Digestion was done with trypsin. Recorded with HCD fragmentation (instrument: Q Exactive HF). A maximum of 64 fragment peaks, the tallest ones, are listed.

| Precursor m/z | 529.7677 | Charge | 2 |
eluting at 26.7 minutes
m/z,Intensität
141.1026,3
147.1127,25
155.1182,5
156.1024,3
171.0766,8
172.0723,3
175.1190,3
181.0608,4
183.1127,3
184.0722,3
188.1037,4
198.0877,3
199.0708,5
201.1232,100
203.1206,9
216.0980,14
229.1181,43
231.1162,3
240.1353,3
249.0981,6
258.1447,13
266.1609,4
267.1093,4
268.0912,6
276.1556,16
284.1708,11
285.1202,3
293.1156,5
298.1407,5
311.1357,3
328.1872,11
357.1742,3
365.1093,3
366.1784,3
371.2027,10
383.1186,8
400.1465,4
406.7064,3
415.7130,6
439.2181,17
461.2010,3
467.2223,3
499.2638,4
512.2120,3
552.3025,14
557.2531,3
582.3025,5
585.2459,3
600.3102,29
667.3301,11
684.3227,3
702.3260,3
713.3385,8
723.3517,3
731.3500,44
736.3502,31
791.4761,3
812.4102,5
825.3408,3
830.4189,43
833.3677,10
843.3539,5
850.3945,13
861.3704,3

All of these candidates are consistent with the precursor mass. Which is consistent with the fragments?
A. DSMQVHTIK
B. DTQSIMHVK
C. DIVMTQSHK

C, peptide DIVMTQSHK. The number of matched b and y ions is 1 for A, 1 for B and 11 for C.

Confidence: near certain
Annotated peaks:
- y(1), 147.1127
- int(QS-28), 188.1037
- int(QS-18), 198.0877
- a(2), 201.1232
- int(VM-28), 203.1206
- int(QS), 216.0980
- b(2), 229.1181
- int(VM), 231.1162
- y(2)-18, 266.1609
- y(2), 284.1708
- b(3), 328.1872
- y(6)-18(2+), 357.1742
- y(6)(2+), 366.1784
- y(3), 371.2027
- y(7)-18(2+), 406.7064
- y(7)(2+), 415.7130
- y(4), 499.2638
- y(5)-18, 582.3025
- y(5), 600.3102
- y(6)-18, 713.3385
- y(6), 731.3500
- y(7)-18, 812.4102
- y(7), 830.4189